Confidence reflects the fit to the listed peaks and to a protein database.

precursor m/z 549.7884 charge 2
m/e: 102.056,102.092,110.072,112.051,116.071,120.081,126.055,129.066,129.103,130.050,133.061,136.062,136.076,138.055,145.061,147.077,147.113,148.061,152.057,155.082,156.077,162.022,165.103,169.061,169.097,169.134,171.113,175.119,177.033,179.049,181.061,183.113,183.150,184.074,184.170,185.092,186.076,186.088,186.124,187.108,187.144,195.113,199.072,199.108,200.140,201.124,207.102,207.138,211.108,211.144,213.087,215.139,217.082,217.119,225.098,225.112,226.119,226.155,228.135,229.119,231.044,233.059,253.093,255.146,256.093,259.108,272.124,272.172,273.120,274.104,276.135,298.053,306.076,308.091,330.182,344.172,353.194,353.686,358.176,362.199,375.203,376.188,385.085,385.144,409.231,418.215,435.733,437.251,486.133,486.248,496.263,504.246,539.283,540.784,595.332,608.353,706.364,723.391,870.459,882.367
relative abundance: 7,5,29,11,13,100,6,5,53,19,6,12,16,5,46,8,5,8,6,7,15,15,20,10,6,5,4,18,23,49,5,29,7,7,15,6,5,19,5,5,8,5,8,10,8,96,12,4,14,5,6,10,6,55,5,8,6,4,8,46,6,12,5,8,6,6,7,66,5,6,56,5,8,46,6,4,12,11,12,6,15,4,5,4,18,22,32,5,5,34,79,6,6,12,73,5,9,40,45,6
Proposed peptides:
  EVFQVSHPR	confident
Chemical formula: C49H75N15O14 | Calculated mass: 1097.5618 Da | Precursor mass error: +0.4 ppm | Explained intensity: 50% | Bonds covered: 7 of 8 | Protein: Maleylacetoacetate isomerase (Gstz1, Q9WVL0) | Position in protein: 197-205 | Measured neutral mass: 1097.562 Da | Order not shown by the fragments: E1-V2
Identified fragments:
102.056  a1
110.072  imm. H
120.081  imm. F
169.097  int. VS-18
175.119  y1
187.108  int. VS
200.140  int. QV-28
201.124  a2
211.108  b2-18
225.098  int. SH
228.135  int. QV
229.119  b2
255.146  y2-17
272.172  y2
276.135  int. FQ
353.194  y6-18^2+
353.686  y6-17^2+
358.176  b3-18
362.199  y6^2+
375.203  int. VFQ
376.188  b3
409.231  y3
435.733  y7^2+
496.263  y4
504.246  b4
540.784  precursor-18^2+
595.332  y5
706.364  y6-17
723.391  y6
870.459  y7

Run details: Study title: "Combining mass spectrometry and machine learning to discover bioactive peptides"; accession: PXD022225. The sample originates from Mus musculus. No protease was used to prepare these peptides. Precursor fragmentation: HCD.